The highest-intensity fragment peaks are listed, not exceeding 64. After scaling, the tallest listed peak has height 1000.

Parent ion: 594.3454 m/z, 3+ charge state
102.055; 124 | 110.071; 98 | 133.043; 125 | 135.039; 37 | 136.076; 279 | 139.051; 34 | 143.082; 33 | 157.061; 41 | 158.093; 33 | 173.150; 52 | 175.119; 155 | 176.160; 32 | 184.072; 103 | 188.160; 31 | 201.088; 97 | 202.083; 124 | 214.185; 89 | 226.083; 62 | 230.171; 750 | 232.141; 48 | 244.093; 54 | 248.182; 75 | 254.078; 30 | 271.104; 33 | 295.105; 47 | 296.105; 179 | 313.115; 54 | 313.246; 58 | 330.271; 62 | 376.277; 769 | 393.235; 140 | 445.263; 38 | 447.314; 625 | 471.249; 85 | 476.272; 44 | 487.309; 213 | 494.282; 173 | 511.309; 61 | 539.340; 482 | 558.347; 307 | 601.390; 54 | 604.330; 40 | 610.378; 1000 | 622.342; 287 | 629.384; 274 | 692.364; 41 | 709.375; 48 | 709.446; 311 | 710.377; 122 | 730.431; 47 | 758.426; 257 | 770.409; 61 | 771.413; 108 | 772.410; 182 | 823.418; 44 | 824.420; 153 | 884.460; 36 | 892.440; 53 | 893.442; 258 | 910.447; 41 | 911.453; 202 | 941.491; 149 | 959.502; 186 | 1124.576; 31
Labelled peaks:
  102.06 immonium E
  136.08 immonium Y
  143.08 internal AA
  184.07 internal NS-H2O
  201.09 internal EA
  202.08 internal NS
  226.08 internal EN-H2O
  230.17 intact tag
  244.09 internal EN
  330.27 a1
  376.28 y1
  471.25 b7-H2O(2+)
  487.31 b2
  539.34 y2
  558.35 b3
  601.39 a4
  610.38 y3
  629.38 b4
  709.45 y4
  730.43 a5
  758.43 b5
  941.49 b7-H2O
  959.50 b7
Leading candidate: K[+229.1629]EAAENSLVAYK[+229.1629]
Confidence: very high
Chemical formula: C74[13C]8H135N17[15N]2O24
Monoisotopic mass: 1780.0136 Da
Precursor mass error: +0.4 ppm
Bonds covered: 9 of 11
Protein's organism: Homo sapiens
Precursor neutral mass: 1780.014 Da

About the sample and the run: Organism of origin: Homo sapiens. Recorded for this sample: strain: iPSC line with NKX2-1 GFP and SFTPC tdTomato reporters; material: iPSC-derived alveolar epithelial type 2 cells; genotype: doxycycline-inducible KRAS G12D in AAVS1; extract: whole proteome; tmt mix: doxycycline vs vehicle. Protease used: trypsin. Data acquired on Q Exactive HF-X. Peaks come from MaxQuant's processed lists, in which most multiply charged fragments are given as 1+.